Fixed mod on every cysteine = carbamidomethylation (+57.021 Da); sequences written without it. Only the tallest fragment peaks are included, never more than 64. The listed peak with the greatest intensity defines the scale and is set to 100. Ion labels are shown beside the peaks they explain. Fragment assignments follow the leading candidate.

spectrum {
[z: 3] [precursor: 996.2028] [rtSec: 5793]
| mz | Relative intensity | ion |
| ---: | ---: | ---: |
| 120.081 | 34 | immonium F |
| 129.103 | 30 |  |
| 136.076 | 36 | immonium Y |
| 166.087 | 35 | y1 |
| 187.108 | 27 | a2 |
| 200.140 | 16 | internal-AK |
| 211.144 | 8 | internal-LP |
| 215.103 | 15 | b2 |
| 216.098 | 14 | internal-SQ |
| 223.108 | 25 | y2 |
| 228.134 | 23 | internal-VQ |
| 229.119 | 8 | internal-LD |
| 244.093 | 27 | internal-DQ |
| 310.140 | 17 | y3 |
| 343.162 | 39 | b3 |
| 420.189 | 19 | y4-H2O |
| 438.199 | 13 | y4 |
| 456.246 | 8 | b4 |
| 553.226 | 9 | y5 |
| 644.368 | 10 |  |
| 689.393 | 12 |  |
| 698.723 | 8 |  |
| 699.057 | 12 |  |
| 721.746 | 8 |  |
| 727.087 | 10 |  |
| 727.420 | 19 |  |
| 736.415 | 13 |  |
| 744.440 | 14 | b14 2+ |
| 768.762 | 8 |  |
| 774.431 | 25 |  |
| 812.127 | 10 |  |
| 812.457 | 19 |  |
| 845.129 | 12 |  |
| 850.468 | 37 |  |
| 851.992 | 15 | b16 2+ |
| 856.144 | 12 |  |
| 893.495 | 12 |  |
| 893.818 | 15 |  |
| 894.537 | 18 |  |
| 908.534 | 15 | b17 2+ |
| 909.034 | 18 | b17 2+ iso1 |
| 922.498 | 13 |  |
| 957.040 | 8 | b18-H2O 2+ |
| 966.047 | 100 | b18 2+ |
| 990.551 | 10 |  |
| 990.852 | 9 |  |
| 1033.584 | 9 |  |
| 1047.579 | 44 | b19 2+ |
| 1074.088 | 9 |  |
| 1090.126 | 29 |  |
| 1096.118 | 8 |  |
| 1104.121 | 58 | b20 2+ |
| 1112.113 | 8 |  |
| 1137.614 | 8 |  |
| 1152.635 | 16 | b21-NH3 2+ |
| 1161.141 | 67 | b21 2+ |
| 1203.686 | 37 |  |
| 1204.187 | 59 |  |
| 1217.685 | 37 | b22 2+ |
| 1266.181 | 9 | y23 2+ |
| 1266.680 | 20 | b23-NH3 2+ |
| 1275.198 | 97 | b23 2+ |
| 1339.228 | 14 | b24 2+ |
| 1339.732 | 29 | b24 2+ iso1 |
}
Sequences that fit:
* DVQLPARIAPRAAKSQLDYLNLDQSGF (confidence 90%)
Formula: C132H212N38O41 | Theoretical neutral mass: 2985.5672 Da | Error: +6.5 ppm | Backbone bonds with an ion: 15 of 26 | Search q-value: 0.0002 | Organism: Trichoplusia ni

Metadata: Sample organism: Trichoplusia ni. Conditions of this sample: strain: High Five cells; material: purified recombinant human UBR4/KCMF1/CALM1 complex with copurified insect proteins; extract: HisTrap affinity and size-exclusion purification. The proteins were cleaved with Asp-N. Acquired on Orbitrap Exploris 480 with HCD.